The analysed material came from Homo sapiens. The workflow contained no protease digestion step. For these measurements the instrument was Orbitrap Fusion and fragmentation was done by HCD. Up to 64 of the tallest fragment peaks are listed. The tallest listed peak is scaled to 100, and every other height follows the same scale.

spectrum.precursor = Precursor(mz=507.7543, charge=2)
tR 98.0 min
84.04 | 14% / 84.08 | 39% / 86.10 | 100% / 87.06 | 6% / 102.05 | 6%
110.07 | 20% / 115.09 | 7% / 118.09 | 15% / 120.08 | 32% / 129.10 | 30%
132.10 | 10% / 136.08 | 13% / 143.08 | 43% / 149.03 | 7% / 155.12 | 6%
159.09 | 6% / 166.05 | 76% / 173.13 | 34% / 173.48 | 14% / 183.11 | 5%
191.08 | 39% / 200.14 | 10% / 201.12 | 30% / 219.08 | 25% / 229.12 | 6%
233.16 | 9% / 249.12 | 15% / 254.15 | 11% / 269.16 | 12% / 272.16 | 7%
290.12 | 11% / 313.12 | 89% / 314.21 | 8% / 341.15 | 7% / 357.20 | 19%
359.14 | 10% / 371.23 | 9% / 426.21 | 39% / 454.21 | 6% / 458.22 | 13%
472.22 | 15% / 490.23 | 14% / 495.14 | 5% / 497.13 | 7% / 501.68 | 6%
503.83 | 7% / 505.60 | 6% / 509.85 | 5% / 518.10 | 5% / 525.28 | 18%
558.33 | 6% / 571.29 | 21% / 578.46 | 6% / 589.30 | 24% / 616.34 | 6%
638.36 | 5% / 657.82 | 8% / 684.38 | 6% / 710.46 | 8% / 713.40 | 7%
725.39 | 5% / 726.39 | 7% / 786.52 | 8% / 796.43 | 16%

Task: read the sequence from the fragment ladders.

The 2+ precursor ion, m/z 507.7543, has neutral mass 1013.494 Da.

y series (read from the C-terminus; start 19.018, water plus a proton):
y1 166.05: +147.03 = M(+15.99)
y2 313.12: +147.07 = F
y3 426.21: +113.09 = L/I
y4 525.28: +99.07 = V
y5 638.36: +113.08 = L/I
y6 725.39: +87.03 = S
y7 796.43: +71.04 = A
Step from the last y ion to MH+: 218.07 = a gap that may be A + M(+15.99), or M + S (this step gives no order)

b ladder (N-terminus first), start = proton (1.007):
b2 219.08: +218.07 = a gap that may be A + M(+15.99), or M + S (this step gives no order)
b3 290.12: +71.04 = A
b5 490.23: +200.11 = a gap that may be L/I + S, or T + V (this step gives no order)
b6 589.30: +99.07 = V
End of the b ladder to MH+ - H2O: 407.19 = an unassigned stretch

From these steps alone: [218.07 Da]ASLVLFM(+15.99). L stands for leucine or isoleucine, which have the same mass.

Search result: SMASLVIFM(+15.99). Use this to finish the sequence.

SM accounts for the 218.07 gap (calc. 218.073).
Peptide mass: 1013.493 Da (calculated).

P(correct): 99%
Fragment annotation:
immonium L/I: 86.10
y1-CH4SO: 102.05
immonium F: 120.08
y1: 166.05
internal SL-CO: 173.13
internal SL-H2O: 183.11
a2: 191.08
internal SL: 201.12
b2: 219.08
y2-CH4SO: 249.12
internal ASL-H2O: 254.15
internal ASL: 272.16
b3: 290.12
y2: 313.12
b4-H2O: 359.14
internal ASLV: 371.23
y3: 426.21
b5-H2O: 472.22
b5: 490.23
y4: 525.28
b6-H2O: 571.29
b6: 589.30
y5: 638.36
b7-H2O: 684.38
y6: 725.39
y7: 796.43